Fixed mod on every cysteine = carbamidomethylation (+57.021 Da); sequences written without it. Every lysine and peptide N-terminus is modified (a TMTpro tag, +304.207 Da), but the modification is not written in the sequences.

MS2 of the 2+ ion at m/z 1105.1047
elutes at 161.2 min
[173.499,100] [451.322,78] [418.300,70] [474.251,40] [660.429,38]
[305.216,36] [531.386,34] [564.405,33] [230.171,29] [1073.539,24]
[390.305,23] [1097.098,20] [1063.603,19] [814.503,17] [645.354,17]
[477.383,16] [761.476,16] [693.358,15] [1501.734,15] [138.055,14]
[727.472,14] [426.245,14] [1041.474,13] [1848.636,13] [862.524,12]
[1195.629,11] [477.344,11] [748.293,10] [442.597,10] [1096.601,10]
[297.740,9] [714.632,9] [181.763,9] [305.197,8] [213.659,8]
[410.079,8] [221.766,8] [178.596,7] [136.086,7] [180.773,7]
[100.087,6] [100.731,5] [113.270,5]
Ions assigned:
- y1 +K, 451.322
- y2 +I, 564.405
- y3 +Y, 727.472
- y4 +S, 814.503
- b1 +L, 418.300
- b2 +I, 531.386
- b3 +E, 660.429
- b4 +T, 761.476
- b5 +T, 862.524
- b7 +SN, 1063.603
- a1, 390.305
- prec-NH3++, 1096.601
- whole tag, 305.216
- prec-NH3++ M+1, 1097.098
Peptide: LIETTSNMNSSYIK
Confidence in the match: 99%
Elemental formula: C84[13C]14H163N19[15N]4O31S
Monoisotopic mass: 2208.1957 Da
Matched intensity: 48%
Backbone bonds with an ion: 10 of 13
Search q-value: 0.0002
Taxon: Mus musculus
Order taken from the database: S6-N7, M8-S10

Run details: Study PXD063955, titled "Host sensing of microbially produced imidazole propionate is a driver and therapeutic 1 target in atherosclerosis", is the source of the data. Organism of origin: Mus musculus. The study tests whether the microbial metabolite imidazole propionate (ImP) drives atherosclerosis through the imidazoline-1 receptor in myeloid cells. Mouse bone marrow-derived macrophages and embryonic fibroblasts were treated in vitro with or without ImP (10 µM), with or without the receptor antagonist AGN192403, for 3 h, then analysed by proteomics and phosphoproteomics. For digestion, trypsin was used. The measurements used Orbitrap Fusion as the mass spectrometer and HCD for fragmentation.